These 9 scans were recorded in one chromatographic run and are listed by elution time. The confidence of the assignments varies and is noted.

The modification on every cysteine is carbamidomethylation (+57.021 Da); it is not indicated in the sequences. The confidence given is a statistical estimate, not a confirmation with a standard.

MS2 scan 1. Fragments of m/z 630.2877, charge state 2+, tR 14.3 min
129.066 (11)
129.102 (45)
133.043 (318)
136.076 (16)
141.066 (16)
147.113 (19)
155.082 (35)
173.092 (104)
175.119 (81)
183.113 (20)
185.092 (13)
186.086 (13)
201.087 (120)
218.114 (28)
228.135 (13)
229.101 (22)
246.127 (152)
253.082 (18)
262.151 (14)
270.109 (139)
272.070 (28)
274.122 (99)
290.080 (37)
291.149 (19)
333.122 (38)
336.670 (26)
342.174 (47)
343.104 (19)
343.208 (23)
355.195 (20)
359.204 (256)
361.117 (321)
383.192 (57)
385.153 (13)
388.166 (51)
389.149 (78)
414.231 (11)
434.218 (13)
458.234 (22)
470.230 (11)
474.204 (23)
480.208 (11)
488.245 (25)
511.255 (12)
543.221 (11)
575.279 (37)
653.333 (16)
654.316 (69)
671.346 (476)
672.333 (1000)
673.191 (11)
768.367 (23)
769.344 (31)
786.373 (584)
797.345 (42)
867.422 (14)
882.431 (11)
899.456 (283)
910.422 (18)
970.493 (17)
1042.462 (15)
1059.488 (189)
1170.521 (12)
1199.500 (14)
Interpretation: AECLNPSQ[+0.9840]PSR, probability 98%
Monoisotopic mass: 1258.5612 Da
Taxon: Homo sapiens
Ions assigned: 133.043 is immonium C(cam), 173.092 is a2, 175.119 is y1, 185.092 is int PS, 201.087 is b2, 228.135 is int LN, 246.127 is int CL-CO, 262.151 is y2, 272.070 is int EC-H2O, 274.122 is int CL, 290.080 is int EC, 333.122 is a3, 336.670 is y6 2+, 342.174 is y3-NH3, 343.104 is b3-H2O, 359.204 is y3, 361.117 is b3, 388.166 is int CLN, 474.204 is b4, 488.245 is y4, 575.279 is y5, 654.316 is y6-H2O, 672.333 is y6, 768.367 is y7-H2O, 769.344 is y7-NH3, 786.373 is y7, 882.431 is y8-NH3, 899.456 is y8, 1042.462 is y9-NH3, 1059.488 is y9, 1170.521 is y10-H2O

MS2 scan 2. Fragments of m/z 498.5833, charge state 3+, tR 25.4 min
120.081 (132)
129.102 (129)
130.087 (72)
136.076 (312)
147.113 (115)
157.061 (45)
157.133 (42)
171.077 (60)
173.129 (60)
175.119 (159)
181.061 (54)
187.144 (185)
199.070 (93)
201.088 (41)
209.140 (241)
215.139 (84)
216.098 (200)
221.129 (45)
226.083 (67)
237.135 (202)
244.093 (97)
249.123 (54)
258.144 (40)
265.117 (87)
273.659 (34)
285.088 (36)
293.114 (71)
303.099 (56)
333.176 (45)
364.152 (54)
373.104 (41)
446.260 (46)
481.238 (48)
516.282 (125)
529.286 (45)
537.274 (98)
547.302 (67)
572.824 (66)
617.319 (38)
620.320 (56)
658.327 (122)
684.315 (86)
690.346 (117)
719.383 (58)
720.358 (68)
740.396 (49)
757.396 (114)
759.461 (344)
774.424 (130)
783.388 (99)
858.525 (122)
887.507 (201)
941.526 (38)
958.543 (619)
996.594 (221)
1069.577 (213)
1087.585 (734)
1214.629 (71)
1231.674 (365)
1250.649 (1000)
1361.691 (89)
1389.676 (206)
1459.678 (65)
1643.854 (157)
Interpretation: NQ[+0.9840]YEALVETNRR, probability 90%; N[+0.9840]QYEALVETNRR, probability 10%
The fragments leave the site open.
Monoisotopic mass: 1492.7270 Da
Taxon: Homo sapiens
Ions assigned for the first candidate: 136.076 is immonium Y, 175.119 is y1, 201.088 is int EA, 216.098 is a2, 226.083 is b2-H2O, 244.093 is b2, 265.117 is int Q[+0.9840]Y-CO, 273.659 is y4 2+, 293.114 is int Q[+0.9840]Y, 364.152 is int YEA, 529.286 is y4-NH3, 617.319 is y10-NH3 2+, 658.327 is y5-NH3, 690.346 is y11 2+, 757.396 is y6-NH3, 774.424 is y6, 887.507 is y7, 958.543 is y8, 1069.577 is y9-H2O, 1087.585 is y9, 1250.649 is y10, 1361.691 is y11-H2O

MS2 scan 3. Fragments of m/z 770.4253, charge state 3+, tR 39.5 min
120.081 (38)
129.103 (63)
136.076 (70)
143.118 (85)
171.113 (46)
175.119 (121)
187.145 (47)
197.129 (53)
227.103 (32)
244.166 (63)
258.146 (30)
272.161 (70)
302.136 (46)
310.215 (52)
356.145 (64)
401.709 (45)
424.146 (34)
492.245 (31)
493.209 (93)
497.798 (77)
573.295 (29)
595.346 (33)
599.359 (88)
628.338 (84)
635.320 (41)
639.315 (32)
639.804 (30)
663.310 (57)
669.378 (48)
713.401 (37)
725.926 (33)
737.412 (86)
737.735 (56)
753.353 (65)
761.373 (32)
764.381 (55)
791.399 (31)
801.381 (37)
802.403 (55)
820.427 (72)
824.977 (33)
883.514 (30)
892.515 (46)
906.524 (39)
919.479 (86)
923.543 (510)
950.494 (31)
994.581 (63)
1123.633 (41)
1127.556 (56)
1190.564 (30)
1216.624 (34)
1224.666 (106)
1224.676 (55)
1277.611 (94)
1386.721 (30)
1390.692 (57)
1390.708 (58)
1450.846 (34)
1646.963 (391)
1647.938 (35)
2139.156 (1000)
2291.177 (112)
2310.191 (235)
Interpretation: VAPEEHPVLLTEAPLNPK[+14.0157]ANR, probability 85%
Monoisotopic mass: 2308.2539 Da
Ions assigned: 143.118 is a2, 171.113 is b2, 175.119 is y1, 197.129 is int PV, 227.103 is int PE, 302.136 is int TEA, 310.215 is int PVL, 356.145 is int PEE, 493.209 is int PEEH, 497.798 is y9 2+, 599.359 is y5, 635.320 is a6, 663.310 is b6, 669.378 is y12 2+, 713.401 is y6, 725.926 is y13 2+, 883.514 is y16-H2O 2+, 892.515 is y16 2+, 906.524 is y8-NH3, 923.543 is y8, 994.581 is y9, 1123.633 is y10, 1224.666 is y11, 1386.721 is b13, 1450.846 is y13, 1646.963 is y15, 2139.156 is y19

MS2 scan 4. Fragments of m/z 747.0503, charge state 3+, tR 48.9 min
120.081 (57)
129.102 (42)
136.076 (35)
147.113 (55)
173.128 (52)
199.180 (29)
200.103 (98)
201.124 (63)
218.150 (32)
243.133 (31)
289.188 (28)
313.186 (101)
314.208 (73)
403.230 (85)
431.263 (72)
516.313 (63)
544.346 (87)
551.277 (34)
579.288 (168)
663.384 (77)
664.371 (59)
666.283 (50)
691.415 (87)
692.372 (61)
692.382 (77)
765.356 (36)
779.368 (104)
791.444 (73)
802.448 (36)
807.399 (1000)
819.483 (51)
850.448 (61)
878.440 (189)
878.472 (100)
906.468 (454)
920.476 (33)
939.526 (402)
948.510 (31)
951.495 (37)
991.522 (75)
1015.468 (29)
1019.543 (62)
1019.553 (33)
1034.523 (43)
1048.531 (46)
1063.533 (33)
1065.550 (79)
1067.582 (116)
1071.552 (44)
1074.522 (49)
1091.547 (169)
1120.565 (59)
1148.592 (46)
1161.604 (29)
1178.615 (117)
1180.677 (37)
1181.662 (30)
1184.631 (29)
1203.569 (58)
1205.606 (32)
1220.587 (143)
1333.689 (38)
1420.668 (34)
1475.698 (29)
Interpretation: LGE[+14.0157]HNIEVLEGNEQFINAAK, probability 45%; LGEHNIE[+14.0157]VLEGNEQFINAAK, probability 40%
The fragments leave the site open.
Ions assigned for the first candidate: 120.081 is immonium F, 129.102 is y1-H2O, 147.113 is y1, 201.124 is y2-NH3, 218.150 is y2, 243.133 is int IE, 289.188 is y3, 403.230 is y4, 516.313 is y5, 663.384 is y6, 791.444 is y7, 807.399 is b7, 878.472 is a8, 906.468 is b8, 920.476 is y8, 1019.553 is b9, 1034.523 is y9, 1063.533 is y19 2+, 1074.522 is y10-NH3, 1091.547 is y10, 1148.592 is b10, 1203.569 is y11-NH3, 1205.606 is b11, 1220.587 is y11, 1333.689 is y12

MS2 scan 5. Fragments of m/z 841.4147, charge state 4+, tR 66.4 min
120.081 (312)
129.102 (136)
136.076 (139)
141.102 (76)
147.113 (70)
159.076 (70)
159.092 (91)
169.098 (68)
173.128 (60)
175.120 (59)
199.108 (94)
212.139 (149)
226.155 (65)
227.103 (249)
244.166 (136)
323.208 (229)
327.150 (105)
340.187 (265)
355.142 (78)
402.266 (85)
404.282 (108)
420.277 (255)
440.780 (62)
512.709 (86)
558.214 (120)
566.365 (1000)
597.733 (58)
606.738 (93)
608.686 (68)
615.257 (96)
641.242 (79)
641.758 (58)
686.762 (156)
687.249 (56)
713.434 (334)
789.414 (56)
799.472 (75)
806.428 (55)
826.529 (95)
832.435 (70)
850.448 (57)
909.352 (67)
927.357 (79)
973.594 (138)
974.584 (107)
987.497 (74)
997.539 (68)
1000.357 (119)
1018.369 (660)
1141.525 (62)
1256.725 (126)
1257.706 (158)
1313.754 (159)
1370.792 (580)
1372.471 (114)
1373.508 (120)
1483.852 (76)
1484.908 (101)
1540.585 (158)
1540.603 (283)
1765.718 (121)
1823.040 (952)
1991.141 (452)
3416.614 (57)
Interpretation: SCDK[+27.9949]THTCPPCPAPELLGGPSVFLFPPKPK, probability 65%; S[+27.9949]CDKTHTCPPCPAPELLGGPSVFLFPPKPK, probability 5%; [+27.9949]-SCDKTHTCPPCPAPELLGGPSVFLFPPKPK, probability 5%
The fragments leave the site open.
Ions assigned for the first candidate: 120.081 is immonium F, 129.102 is y1-H2O, 141.102 is int PA-CO, 147.113 is y1, 169.098 is int PA, 199.108 is int PE-CO, 226.155 is y2-H2O, 227.103 is int PE, 244.166 is y2, 323.208 is int PPK, 340.187 is int PEL, 355.142 is int CPP, 558.214 is b9 2+, 566.365 is y5, 597.733 is b10-H2O 2+, 606.738 is b10 2+, 686.762 is b11 2+, 713.434 is y6, 826.529 is y7, 973.594 is y8, 1000.357 is b8-H2O, 1018.369 is b8, 1256.725 is y11, 1313.754 is y12, 1370.792 is y13, 1483.852 is y14, 1540.603 is b13, 1823.040 is y17, 1991.141 is y19

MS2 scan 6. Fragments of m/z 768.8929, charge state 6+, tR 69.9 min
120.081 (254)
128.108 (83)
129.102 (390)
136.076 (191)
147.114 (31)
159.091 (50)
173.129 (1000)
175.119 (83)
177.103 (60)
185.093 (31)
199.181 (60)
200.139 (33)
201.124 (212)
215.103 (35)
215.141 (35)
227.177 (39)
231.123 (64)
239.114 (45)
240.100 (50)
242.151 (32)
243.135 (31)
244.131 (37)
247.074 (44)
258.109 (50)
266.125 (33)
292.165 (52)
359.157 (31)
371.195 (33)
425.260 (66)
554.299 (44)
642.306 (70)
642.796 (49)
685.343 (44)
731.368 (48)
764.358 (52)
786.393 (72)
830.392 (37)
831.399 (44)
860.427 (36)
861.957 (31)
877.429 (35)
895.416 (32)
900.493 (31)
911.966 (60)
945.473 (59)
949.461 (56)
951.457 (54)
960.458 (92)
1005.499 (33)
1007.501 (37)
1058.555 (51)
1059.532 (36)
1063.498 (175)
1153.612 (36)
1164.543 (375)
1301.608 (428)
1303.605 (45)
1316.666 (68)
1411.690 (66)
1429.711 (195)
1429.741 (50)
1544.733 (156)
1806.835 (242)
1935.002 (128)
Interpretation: SIVDYKPNLDLLEQQHQLIQEALIFDN[+0.9840]KHTNYTMEHIR, probability 85%
Monoisotopic mass: 4607.3119 Da
Taxon: Homo sapiens
Ions assigned: 120.081 is immonium F, 136.076 is immonium Y, 173.129 is a2, 175.119 is y1, 199.181 is int LL-CO, 201.124 is b2, 215.103 is int VD, 215.141 is int LE-CO, 227.177 is int LL, 239.114 is int HT, 240.100 is int EQ-H2O, 242.151 is int QL, 243.135 is int LE, 244.131 is int N[+0.9840]K, 258.109 is int EQ, 266.125 is int QH, 292.165 is int YK, 359.157 is int DN[+0.9840]K, 371.195 is int LEQ, 425.260 is y3, 554.299 is y4, 642.306 is y10-H2O 2+, 642.796 is y10-NH3 2+, 685.343 is y5, 764.358 is y12-NH3 2+, 786.393 is y6, 830.392 is y13 2+, 895.416 is y14-NH3 2+, 949.461 is y7, 951.457 is y15-H2O 2+, 960.458 is y15 2+, 1059.532 is b18-NH3 2+, 1063.498 is y8, 1164.543 is y9, 1301.608 is y10, 1411.690 is y11-H2O, 1429.711 is y11, 1544.733 is y12, 1806.835 is y14

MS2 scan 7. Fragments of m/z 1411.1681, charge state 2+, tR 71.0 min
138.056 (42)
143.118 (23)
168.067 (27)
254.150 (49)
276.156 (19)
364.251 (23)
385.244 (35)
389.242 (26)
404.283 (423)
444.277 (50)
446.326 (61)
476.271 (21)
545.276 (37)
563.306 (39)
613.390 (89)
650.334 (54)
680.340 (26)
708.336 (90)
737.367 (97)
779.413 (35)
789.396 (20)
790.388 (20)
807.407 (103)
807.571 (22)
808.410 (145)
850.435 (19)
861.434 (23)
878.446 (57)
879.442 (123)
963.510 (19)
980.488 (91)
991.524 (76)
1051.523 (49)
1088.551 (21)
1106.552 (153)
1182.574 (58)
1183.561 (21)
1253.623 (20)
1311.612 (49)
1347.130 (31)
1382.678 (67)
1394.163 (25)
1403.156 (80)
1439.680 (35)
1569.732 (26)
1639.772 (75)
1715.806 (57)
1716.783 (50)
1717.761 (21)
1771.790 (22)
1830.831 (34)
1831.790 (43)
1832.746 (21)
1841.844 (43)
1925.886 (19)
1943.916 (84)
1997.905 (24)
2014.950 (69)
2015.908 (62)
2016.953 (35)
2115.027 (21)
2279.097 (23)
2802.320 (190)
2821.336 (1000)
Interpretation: EK[+14.0157]LCYVALDFEQEMATAASSSSLEK, probability 70%; E[+14.0157]KLCYVALDFEQEMATAASSSSLEK, probability 20%
The fragments leave the site open.
Ions assigned for the first candidate: 254.150 is b2-H2O, 276.156 is y2, 385.244 is b3, 389.242 is y3, 476.271 is y4, 545.276 is b4, 563.306 is y5, 650.334 is y6, 680.340 is a5, 708.336 is b5, 737.367 is y7, 779.413 is a6, 789.396 is b6-H2O, 790.388 is b6-NH3, 807.407 is b6, 808.410 is y8, 861.434 is b7-NH3, 878.446 is b7, 879.442 is y9, 980.488 is y10, 991.524 is b8, 1051.523 is y11, 1088.551 is b9-H2O, 1106.552 is b9, 1182.574 is y12, 1253.623 is b10, 1311.612 is y13, 1382.678 is b11, 1439.680 is y14, 1639.772 is b13, 1715.806 is y16, 1830.831 is y17, 1841.844 is b15, 1925.886 is b16-NH3, 1943.916 is y18, 1997.905 is y19-NH3, 2014.950 is y19, 2821.336 is prec

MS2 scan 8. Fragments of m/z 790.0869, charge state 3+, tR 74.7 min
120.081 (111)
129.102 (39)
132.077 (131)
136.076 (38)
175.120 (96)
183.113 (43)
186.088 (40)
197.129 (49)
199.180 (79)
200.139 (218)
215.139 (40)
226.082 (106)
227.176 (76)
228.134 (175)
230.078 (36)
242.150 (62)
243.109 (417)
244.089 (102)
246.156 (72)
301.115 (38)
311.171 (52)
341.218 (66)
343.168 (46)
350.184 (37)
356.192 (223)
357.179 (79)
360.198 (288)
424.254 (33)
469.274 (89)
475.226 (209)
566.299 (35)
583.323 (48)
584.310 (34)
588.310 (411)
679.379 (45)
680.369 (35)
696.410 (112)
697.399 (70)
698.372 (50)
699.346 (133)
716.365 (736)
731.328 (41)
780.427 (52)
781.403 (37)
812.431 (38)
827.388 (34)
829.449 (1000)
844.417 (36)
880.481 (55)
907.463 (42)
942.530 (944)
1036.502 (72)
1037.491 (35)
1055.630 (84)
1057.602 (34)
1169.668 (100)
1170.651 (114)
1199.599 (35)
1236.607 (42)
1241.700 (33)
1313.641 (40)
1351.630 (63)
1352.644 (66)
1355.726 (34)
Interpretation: NQILNLTTDN[+0.9840]ANILLQIDNAR, probability 55%; NQILNLTTDNAN[+0.9840]ILLQIDNAR, probability 35%
The fragments leave the site open.
Taxon: Homo sapiens
Ions assigned for the first candidate: 175.120 is y1, 186.088 is int AN, 197.129 is int LT-H2O, 199.180 is int IL-CO, 200.139 is int LN-CO, 215.139 is int LT, 226.082 is b2-NH3, 227.176 is int IL, 228.134 is int LN, 230.078 is int DN, 242.150 is int QI, 243.109 is b2, 246.156 is y2, 301.115 is int N[+0.9840]AN, 341.218 is int ILN, 343.168 is y3-NH3, 356.192 is b3, 357.179 is int QID, 360.198 is y3, 469.274 is b4, 475.226 is y4, 566.299 is b5-NH3, 583.323 is b5, 588.310 is y5, 679.379 is b6-NH3, 696.410 is b6, 699.346 is y6-NH3, 716.365 is y6, 780.427 is b7-NH3, 812.431 is y7-NH3, 829.449 is y7, 880.481 is b8-H2O, 942.530 is y8, 1055.630 is y9, 1169.668 is y10, 1199.599 is b11, 1313.641 is b12, 1355.726 is y12

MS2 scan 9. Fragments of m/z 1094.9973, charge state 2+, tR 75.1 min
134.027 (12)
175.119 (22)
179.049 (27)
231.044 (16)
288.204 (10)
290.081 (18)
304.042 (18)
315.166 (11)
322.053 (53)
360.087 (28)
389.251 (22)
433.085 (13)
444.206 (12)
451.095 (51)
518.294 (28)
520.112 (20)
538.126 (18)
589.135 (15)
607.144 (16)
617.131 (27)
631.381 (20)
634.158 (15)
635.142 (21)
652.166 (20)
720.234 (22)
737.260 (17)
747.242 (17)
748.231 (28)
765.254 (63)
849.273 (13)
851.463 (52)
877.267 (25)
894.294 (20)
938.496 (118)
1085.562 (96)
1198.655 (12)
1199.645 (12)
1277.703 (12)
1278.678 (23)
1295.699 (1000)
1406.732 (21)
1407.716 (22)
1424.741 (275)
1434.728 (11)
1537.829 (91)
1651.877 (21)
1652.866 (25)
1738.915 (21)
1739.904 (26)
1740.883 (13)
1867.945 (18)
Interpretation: no reliable match

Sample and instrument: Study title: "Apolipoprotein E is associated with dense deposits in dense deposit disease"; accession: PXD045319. The biological material was derived from Homo sapiens. Experimental condition: material: laser-microdissected glomeruli (FFPE kidney biopsy). The protease here was trypsin.